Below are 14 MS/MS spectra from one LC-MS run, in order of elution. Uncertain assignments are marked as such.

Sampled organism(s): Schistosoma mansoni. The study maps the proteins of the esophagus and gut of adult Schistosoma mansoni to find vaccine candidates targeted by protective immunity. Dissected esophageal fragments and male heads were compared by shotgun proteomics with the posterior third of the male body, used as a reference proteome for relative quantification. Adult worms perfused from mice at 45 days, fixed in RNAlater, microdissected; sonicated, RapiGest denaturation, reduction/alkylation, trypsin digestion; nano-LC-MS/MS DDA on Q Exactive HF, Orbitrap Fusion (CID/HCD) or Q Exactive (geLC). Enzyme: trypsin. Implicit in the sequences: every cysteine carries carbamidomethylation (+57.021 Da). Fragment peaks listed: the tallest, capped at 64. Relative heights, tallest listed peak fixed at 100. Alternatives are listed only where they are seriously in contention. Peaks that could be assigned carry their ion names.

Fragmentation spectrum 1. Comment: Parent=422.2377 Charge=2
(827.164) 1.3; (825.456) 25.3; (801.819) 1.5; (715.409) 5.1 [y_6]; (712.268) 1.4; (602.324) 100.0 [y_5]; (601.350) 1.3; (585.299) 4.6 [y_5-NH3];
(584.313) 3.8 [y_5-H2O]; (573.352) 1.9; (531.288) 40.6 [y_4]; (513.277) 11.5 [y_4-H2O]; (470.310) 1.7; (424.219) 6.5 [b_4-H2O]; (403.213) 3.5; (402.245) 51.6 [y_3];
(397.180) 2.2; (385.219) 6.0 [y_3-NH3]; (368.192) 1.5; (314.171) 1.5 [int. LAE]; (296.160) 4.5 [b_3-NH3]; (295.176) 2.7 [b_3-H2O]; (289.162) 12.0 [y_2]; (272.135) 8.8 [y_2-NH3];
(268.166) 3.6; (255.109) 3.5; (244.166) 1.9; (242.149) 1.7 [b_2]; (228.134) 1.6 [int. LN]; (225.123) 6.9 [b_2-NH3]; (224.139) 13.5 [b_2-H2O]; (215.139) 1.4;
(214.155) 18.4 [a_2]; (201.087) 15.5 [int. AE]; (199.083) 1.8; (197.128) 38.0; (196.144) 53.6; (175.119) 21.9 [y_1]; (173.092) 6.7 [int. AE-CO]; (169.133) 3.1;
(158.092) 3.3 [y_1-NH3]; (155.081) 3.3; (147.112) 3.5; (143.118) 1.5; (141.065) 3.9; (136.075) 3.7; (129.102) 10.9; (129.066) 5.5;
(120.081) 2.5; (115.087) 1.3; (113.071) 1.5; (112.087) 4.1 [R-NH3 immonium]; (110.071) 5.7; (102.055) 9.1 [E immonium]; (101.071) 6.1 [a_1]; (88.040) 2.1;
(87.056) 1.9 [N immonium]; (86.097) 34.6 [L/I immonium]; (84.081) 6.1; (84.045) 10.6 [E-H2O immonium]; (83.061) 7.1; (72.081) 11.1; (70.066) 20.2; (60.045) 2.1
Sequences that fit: {"QLAELNR": 0.99}

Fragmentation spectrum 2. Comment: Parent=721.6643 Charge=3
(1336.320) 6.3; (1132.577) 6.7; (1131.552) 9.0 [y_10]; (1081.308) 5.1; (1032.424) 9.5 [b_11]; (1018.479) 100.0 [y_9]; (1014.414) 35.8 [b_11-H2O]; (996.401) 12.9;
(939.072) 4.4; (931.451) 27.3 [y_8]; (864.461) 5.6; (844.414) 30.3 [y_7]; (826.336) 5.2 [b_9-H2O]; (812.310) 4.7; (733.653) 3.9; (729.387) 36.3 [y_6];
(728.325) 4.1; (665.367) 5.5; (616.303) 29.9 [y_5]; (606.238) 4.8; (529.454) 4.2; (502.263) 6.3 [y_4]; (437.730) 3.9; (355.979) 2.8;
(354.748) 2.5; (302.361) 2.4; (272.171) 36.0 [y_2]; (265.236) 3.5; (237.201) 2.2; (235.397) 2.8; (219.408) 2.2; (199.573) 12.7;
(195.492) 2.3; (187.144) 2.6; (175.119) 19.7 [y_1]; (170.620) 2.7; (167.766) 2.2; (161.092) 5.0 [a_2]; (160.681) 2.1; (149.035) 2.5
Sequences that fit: {"TSTGHSGSESTISSDINTEPR": 0.90}

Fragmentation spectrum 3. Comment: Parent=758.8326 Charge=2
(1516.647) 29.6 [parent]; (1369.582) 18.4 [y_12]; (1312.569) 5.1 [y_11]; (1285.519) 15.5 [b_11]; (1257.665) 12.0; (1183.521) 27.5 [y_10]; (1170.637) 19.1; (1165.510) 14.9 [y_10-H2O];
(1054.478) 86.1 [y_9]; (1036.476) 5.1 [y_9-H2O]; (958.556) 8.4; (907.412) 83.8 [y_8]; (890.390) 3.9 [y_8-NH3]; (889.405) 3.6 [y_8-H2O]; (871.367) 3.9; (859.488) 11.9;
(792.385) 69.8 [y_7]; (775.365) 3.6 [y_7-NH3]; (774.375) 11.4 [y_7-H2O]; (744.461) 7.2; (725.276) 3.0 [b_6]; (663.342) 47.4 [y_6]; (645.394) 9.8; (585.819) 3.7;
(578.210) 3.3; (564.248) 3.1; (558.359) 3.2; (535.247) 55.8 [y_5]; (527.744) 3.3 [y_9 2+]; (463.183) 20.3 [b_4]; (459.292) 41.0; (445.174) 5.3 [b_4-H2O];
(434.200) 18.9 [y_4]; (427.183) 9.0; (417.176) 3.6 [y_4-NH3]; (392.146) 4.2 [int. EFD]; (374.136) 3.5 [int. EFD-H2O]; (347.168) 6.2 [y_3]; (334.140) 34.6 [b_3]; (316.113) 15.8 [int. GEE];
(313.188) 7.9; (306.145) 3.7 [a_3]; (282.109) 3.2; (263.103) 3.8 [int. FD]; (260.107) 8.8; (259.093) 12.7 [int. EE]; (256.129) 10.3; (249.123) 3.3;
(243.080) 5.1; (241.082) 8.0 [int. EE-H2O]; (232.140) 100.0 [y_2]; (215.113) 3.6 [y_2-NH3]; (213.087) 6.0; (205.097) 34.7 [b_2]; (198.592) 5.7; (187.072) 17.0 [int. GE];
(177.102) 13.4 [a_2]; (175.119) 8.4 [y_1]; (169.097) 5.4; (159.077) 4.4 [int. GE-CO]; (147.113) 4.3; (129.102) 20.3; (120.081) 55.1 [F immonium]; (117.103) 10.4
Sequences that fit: {"FGEEFDEKTSDGR": 0.99}
Probably co-isolated: VCSPDVDVSVPSKK, 2+, precursor 758.89. Ions: 147.113 y_1, 260.107 b_2, 459.292 y_4, 558.359 y_5, 645.394 y_6, 744.461 y_7, 859.488 y_8, 958.556 y_9, 1170.637 y_11, 1257.665 y_12

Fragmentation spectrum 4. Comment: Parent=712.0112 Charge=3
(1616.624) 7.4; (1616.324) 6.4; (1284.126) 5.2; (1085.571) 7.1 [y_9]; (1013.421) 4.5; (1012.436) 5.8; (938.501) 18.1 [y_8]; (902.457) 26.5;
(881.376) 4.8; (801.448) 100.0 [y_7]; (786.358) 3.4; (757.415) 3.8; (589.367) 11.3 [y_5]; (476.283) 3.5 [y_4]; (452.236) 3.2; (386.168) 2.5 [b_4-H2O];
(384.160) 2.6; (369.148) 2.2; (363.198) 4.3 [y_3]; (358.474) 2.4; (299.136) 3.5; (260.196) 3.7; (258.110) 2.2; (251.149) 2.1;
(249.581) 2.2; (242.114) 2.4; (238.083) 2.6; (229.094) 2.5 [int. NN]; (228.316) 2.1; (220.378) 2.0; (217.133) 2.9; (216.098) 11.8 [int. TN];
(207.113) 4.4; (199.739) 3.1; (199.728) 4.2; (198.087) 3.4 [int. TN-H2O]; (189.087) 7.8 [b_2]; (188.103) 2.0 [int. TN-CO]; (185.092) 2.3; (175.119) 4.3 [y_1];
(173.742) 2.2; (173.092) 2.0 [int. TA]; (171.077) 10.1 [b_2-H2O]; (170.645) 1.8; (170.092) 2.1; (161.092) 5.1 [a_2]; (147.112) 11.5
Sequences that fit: {"STNTASTGTNNFHPDIITSR": 0.90}

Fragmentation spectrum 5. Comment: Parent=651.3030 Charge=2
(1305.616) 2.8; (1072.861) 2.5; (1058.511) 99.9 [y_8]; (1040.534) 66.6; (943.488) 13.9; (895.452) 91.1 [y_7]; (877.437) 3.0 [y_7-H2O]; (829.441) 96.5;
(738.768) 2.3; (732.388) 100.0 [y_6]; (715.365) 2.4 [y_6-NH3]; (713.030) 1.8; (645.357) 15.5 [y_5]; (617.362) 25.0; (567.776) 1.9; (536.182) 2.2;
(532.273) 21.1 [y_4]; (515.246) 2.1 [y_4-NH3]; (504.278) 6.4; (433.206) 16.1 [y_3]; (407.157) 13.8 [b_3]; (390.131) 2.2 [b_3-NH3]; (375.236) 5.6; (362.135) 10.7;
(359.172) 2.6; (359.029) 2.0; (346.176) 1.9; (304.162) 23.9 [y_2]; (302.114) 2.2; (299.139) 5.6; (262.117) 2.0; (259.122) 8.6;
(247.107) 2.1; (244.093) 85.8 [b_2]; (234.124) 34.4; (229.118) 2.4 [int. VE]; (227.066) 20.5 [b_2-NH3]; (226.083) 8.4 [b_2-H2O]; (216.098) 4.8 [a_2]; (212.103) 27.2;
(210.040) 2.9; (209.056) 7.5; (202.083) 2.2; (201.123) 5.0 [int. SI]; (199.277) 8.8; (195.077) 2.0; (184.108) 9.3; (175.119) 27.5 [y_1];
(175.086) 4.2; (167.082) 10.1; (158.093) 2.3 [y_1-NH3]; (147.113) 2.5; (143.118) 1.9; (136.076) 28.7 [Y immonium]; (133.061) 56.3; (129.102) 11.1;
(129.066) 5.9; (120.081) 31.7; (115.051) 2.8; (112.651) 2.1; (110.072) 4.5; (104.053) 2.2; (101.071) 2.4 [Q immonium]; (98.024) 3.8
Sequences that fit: {"DQYYSIVEER": 0.99}

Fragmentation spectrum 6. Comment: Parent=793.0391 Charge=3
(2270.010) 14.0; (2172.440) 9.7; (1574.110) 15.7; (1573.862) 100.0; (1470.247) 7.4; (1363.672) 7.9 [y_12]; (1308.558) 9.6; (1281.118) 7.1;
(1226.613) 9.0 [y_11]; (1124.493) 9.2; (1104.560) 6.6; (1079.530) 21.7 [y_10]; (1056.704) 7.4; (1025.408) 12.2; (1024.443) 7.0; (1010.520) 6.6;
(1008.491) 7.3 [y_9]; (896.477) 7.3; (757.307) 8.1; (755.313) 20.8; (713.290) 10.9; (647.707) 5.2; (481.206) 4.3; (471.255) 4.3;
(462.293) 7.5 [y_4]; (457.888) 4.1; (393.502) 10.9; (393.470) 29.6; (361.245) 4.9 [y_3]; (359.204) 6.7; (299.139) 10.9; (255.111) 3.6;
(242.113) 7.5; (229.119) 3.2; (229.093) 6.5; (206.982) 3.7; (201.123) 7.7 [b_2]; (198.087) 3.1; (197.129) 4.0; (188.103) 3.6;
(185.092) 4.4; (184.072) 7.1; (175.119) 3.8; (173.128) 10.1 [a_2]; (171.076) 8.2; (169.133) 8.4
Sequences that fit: {"LSNNSDTNPAHFATGSWDTTIK": 0.90}

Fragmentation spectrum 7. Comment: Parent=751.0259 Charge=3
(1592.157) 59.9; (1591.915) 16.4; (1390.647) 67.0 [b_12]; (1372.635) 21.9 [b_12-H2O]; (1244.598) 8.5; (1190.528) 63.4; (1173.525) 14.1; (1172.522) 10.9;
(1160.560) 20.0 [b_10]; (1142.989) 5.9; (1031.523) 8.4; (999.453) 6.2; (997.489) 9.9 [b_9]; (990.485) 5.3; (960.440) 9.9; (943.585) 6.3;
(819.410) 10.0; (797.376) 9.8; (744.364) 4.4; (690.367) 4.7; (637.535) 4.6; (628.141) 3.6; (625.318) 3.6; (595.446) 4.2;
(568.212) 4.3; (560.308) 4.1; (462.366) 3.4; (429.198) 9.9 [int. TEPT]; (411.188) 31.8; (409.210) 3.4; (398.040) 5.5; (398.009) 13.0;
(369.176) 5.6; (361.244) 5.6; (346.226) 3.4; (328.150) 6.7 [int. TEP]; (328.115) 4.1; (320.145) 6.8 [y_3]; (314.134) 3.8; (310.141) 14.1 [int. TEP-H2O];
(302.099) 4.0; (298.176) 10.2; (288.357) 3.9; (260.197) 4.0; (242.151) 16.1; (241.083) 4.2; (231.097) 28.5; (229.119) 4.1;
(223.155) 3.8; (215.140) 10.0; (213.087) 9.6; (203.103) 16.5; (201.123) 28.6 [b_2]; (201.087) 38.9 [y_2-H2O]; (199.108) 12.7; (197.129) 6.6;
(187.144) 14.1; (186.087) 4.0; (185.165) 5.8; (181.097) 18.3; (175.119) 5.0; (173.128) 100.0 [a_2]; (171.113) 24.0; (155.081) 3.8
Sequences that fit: {"TVSETITHQYTEPTETLTEA": 0.90}

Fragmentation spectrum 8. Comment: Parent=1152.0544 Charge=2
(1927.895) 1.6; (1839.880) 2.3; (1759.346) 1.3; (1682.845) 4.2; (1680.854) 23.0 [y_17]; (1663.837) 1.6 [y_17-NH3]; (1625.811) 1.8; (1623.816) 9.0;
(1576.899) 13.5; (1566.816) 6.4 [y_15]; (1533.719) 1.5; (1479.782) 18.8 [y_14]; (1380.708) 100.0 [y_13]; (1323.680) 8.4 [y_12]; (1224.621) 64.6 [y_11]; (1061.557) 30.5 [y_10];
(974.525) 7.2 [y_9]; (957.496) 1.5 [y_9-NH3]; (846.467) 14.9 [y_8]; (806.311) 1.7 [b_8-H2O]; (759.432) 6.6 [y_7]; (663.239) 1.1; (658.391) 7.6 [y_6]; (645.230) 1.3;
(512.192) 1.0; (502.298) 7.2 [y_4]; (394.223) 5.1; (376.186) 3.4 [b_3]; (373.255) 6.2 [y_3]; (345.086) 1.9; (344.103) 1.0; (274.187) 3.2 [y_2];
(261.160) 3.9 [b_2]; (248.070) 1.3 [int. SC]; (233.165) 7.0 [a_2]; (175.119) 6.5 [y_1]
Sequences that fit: {"FLDSCGGSVGVYSQSTGVEVVR": 0.99}

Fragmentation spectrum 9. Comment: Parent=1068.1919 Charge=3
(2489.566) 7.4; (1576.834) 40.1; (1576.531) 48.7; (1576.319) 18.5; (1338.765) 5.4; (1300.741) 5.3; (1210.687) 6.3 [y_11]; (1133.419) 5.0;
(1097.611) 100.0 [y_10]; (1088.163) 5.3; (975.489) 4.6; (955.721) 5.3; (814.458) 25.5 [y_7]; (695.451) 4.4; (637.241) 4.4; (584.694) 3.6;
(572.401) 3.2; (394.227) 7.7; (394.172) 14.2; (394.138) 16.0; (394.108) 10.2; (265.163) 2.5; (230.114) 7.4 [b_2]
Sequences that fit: {"TQCNTDLCNGLTVDNTGKIPSVPIANPFR": 0.60}

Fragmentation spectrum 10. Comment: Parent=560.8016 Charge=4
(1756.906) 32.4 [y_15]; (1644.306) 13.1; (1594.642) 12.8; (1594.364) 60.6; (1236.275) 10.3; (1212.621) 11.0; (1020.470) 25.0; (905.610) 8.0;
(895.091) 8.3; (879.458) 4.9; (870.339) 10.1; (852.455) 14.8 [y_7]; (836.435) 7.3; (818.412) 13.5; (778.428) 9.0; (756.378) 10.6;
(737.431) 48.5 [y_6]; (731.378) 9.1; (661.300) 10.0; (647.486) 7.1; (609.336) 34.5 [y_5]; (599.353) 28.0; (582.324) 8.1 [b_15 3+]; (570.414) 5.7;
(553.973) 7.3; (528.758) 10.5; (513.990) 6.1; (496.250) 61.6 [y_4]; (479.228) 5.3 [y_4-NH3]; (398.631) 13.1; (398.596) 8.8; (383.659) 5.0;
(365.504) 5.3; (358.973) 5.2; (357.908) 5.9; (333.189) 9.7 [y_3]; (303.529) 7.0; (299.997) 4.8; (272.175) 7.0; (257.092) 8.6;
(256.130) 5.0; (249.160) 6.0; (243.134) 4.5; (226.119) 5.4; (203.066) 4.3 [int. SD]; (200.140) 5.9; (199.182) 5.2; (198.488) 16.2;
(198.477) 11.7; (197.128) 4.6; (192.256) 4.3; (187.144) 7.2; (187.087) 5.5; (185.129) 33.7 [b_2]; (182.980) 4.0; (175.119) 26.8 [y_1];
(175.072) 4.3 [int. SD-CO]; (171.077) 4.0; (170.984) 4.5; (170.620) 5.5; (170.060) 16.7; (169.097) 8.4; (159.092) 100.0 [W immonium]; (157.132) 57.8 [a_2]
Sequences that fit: {"LAIWSDSAFRQLDKLYGTR": 0.90}

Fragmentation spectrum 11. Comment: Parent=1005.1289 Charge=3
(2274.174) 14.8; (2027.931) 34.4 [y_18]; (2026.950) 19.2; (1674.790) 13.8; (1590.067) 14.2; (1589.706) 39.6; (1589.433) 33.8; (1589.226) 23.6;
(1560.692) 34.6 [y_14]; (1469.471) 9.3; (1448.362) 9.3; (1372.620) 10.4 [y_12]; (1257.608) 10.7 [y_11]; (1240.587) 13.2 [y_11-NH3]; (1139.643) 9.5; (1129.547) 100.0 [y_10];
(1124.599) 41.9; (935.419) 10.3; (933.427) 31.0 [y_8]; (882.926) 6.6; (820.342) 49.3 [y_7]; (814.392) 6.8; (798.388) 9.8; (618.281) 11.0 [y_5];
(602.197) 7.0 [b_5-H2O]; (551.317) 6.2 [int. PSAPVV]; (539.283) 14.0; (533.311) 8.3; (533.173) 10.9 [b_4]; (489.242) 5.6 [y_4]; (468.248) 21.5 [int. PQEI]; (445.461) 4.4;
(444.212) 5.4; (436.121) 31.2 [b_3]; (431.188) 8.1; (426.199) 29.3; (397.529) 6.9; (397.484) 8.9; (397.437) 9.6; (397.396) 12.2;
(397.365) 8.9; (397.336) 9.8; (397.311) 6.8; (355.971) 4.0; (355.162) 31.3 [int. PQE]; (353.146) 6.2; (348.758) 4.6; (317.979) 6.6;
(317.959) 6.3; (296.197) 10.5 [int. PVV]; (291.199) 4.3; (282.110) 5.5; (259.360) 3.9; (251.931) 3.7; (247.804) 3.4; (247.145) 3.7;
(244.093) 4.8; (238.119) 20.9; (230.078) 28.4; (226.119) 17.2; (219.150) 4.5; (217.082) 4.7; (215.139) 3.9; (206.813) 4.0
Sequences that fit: {"(ac)-MM(ox)DPSAPVVPQEISTDQPVLSDEENAR": 0.50, "(ac)-M(ox)MDPSAPVVPQEISTDQPVLSDEENAR": 0.40}
Same sequence; the site is what is uncertain.

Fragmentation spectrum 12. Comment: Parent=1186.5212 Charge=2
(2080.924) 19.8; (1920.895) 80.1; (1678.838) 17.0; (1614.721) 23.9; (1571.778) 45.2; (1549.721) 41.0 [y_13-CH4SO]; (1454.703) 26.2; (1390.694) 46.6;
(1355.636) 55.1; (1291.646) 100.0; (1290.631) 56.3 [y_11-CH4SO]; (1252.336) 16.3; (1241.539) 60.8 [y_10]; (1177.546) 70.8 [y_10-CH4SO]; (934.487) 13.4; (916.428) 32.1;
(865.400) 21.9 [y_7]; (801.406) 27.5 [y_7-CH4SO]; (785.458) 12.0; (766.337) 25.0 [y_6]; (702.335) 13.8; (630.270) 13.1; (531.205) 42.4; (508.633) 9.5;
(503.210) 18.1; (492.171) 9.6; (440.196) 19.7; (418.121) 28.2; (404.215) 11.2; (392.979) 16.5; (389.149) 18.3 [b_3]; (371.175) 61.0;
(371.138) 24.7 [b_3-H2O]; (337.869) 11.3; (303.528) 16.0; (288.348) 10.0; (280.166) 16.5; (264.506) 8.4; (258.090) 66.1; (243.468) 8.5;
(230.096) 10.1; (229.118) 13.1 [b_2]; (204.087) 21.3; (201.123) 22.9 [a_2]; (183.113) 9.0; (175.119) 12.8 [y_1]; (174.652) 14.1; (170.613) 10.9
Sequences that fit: {"EVCPCLCVINFDVSEEVM(ox)R": 0.90}

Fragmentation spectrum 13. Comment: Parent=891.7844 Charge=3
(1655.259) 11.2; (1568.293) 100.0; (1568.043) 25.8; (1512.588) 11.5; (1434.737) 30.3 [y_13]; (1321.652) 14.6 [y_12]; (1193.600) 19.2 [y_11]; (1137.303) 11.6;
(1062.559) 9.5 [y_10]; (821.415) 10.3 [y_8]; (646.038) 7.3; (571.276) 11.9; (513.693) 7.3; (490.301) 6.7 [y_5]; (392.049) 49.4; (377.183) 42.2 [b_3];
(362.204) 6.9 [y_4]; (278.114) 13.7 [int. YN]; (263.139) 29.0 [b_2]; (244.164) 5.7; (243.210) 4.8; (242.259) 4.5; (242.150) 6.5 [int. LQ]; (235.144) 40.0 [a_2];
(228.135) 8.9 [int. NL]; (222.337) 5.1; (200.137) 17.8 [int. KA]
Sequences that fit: {"VYNLGTGQGYSVLQMIQAMEKASGK": 0.90}

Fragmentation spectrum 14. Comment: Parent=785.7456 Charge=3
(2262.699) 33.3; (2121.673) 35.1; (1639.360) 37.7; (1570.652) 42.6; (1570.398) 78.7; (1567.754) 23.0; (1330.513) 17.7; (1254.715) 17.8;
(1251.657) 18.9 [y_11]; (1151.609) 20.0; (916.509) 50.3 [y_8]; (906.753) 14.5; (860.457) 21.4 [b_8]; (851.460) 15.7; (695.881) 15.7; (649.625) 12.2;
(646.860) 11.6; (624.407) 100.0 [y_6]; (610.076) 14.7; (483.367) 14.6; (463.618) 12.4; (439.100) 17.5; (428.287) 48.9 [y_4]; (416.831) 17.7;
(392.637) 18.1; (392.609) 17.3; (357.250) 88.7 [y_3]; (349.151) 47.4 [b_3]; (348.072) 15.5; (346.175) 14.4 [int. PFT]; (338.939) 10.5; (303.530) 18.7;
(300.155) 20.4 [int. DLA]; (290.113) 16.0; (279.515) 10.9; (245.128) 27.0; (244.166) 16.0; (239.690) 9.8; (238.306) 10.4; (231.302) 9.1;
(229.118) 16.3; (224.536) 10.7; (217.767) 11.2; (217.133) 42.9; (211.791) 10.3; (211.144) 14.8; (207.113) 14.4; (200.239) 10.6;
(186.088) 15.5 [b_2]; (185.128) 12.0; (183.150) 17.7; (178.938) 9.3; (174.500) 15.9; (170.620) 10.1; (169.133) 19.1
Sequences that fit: {"NAYVDLALPFTSFYEPVAPIK": 0.90}